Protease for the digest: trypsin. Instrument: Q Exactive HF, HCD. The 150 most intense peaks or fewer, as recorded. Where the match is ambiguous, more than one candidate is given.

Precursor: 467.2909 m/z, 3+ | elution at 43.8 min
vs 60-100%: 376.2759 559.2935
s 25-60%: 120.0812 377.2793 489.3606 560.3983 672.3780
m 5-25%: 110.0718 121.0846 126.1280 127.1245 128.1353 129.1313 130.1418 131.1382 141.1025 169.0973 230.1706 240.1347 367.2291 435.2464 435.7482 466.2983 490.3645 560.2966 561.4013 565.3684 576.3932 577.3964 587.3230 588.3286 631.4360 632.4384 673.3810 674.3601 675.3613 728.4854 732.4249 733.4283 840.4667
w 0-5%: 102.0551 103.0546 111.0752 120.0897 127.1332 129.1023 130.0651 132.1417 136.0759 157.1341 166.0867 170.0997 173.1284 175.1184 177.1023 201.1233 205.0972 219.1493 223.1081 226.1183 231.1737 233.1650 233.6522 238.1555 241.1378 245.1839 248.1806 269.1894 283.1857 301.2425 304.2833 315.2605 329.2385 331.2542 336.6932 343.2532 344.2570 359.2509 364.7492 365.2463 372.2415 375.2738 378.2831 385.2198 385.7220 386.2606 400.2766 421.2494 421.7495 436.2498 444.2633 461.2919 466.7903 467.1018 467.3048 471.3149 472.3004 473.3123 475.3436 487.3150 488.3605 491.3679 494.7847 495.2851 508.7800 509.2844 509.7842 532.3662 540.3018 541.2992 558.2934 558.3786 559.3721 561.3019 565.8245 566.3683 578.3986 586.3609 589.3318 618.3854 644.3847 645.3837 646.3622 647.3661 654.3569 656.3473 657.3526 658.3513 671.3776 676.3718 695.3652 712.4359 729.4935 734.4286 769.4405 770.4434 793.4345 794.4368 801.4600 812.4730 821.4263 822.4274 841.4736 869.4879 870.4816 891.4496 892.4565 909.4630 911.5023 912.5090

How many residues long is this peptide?
Number of residues: 9.

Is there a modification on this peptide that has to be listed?
Yes, a TMT 6/10/11-plex tag on the N-terminus and a TMT 6/10/11-plex tag on K9.

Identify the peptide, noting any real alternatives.
(tmt)-VDDLPAALK(tmt)
ID confidence: 0.99
Close rivals: nothing close

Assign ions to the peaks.
126.1280 reporter, 127.1245 reporter, 127.1332 reporter, 128.1353 reporter, 129.1313 reporter, 130.1418 reporter, 131.1382 reporter, 132.1417 reporter isotope, 141.1025 internal-PA-CO, 169.0973 internal-PA, 170.0997 internal-PA isotope, 230.1706 cleaved tag, 231.1737 cleaved tag isotope, 240.1347 internal-PAA, 241.1378 internal-PAA isotope, 245.1839 y2^2+, 301.2425 a1, 329.2385 b1, 359.2509 y1-NH3, 364.7492 y5^2+, 376.2759 y1, 377.2793 y1 isotope, 378.2831 y1 2nd isotope, 444.2633 b2, 461.2919 p-H2O^3+, 489.3606 y2, 490.3645 y2 isotope, 491.3679 y2 2nd isotope, 559.2935 b3, 560.2966 b3 isotope, 560.3983 y3, 561.3019 b3 2nd isotope, 561.4013 y3 isotope, 631.4360 y4, 632.4384 y4 isotope, 644.3847 a4, 645.3837 a4 isotope, 672.3780 b4, 673.3810 b4 isotope, 728.4854 y5, 729.4935 y5 isotope, 812.4730 a6, 840.4667 b6, 841.4736 b6 isotope, 911.5023 b7, 912.5090 b7 isotope
Probable co-eluting peptide: (tmt)-AAVFNHFISDGVK(tmt)/4 at m/z 466.52, with 471.3149 b3, 475.3436 y2, 532.3662 y3, 618.3854 b4, 732.4249 b5, 734.4286 y5, 869.4879 b6